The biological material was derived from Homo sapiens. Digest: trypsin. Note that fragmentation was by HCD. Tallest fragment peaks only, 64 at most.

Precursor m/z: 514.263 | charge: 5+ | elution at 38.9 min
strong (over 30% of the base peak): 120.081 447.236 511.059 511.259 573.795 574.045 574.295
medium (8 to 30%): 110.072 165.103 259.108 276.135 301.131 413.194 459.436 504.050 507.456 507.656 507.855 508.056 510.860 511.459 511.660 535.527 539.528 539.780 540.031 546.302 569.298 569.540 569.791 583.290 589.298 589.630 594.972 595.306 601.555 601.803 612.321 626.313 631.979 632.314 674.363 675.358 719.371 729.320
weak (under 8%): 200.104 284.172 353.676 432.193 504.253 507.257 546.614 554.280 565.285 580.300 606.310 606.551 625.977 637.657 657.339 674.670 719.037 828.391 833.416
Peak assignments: 110.072 immonium H, 120.081 immonium F, 259.108 b2-NH3+, 276.135 b2+, 284.172 y2+, 413.194 b3+, 432.193 b7++, 447.236 y3+, 510.860 parent-NH3^5, 511.059 parent-NH3^5 M+1, 511.259 parent-NH3^5 M+2, 511.459 parent-NH3^5 M+3, 546.302 y4+, 554.280 y9++, 589.298 b15+++, 589.630 b15+++ M+1, 631.979 b16+++, 632.314 b16+++ M+1, 657.339 y5-NH3+, 674.363 y5+, 674.670 b17+++, 719.037 y18+++, 719.371 y18+++ M+1
Proposed sequence: FQHPSHELLKENGFTQQVYHK, probability 90%
Modified residues: none | Matched intensity: 40% | Backbone bonds with an ion: 9 of 20 | Protein: La-related protein 1B (LARP1B, Q659C4) | Protein's organism: Homo sapiens | Neutral mass: 2566.279 Da | Stretches of unproven order: F1-Q2, P4-E7, L8-N12, G13-T15, H20-K21